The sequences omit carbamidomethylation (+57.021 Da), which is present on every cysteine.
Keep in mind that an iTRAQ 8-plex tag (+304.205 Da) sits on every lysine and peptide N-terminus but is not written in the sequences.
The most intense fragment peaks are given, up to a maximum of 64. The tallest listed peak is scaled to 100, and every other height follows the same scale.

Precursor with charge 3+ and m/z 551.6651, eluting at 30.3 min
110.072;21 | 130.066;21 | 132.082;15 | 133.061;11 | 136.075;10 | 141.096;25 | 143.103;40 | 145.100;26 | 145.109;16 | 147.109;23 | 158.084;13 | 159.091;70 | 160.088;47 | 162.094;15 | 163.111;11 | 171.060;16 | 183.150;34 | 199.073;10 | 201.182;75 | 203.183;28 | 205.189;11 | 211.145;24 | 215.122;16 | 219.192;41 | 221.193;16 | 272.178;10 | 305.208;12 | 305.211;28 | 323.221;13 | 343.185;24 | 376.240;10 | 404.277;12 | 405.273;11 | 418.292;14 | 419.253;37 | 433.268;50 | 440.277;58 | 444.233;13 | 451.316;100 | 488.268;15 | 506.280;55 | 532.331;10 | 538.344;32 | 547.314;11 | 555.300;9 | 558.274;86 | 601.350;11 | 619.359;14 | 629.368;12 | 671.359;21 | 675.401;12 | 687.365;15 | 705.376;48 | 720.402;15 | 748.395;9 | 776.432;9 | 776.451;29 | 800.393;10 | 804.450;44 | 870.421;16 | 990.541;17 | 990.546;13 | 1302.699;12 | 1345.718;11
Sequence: QNTGVWLVK
Confidence: 99%
Modifications: only the fixed ones; Calculated monoisotopic mass: 1651.9871 Da; Precursor mass error: -8.2 ppm; Backbone bonds with an ion: 6 of 8; Protein: General transcription factor IIF subunit 2 (Gtf2f2, Q8R0A0); Location: 14-22; Species: Mus musculus; Measured neutral mass: 1651.973 Da; Stretches of unproven order: T3-G4, L7-V8
Peak assignments:
Imm-W: 159.091
tag ion: 305.211
a1: 405.273
b1: 433.268
y1: 451.316
b2: 547.314
b4-H2O: 687.365
b4: 705.376
a5: 776.451
b5: 804.450
b6: 990.541

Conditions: Sample organism: Mus musculus. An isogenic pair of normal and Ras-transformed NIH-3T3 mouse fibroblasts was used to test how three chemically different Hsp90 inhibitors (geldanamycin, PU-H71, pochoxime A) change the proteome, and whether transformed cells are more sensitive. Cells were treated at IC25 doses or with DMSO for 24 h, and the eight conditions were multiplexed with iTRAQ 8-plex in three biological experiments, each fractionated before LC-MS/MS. The sample: material: cultured fibroblast cells; time: 24 h treatment; medium: DMEM with 10% fetal bovine serum; mixed in run: normal NIH-3T3 and Ras-transformed NIH-3T3 cells treated with vehicle (DMSO), geldanamycin, PU-H71 or pochoxime A. Proteins were proteolysed with trypsin. Acquisition instrument: TripleTOF 5600.